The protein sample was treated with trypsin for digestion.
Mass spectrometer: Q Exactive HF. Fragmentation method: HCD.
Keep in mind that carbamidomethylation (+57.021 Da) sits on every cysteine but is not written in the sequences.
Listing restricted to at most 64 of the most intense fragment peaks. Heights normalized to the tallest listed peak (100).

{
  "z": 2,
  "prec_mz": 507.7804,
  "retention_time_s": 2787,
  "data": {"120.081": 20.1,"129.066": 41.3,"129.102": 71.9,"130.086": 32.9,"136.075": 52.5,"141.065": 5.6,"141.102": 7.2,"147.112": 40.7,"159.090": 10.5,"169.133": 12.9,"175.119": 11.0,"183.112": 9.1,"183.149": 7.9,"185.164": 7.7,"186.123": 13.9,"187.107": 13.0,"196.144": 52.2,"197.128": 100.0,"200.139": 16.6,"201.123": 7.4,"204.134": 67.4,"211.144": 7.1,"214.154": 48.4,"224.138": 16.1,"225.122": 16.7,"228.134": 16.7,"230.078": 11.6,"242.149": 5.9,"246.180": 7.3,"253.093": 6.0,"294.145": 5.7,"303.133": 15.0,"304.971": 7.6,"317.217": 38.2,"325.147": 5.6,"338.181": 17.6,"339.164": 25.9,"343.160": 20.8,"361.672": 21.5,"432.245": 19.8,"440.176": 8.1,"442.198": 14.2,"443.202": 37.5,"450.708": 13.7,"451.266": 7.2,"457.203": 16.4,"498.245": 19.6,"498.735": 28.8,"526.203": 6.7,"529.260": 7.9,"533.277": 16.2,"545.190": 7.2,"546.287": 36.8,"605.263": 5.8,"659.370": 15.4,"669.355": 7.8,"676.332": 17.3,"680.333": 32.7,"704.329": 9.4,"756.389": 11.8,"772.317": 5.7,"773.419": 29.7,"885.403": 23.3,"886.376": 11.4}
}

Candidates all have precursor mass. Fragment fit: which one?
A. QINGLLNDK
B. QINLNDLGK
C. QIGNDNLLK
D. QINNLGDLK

B (QINLNDLGK). The number of matched b and y ions is 4 for A, 8 for B, 3 for C and 5 for D.

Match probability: 0.99
Peak labels:
* 129.102 = y1-H2O
* 130.086 = y1-NH3
* 147.112 = y1
* 186.123 = y2-H2O
* 187.107 = y2-NH3
* 204.134 = y2
* 214.154 = a2
* 224.138 = b2-H2O
* 225.122 = b2-NH3
* 242.149 = b2
* 317.217 = y3
* 338.181 = b3-H2O
* 339.164 = b3-NH3
* 343.160 = int. LND
* 432.245 = y4
* 451.266 = b4-H2O
* 457.203 = int. NLND
* 529.260 = y5-NH3
* 546.287 = y5
* 659.370 = y6
* 680.333 = b6-H2O
* 756.389 = y7-NH3
* 773.419 = y7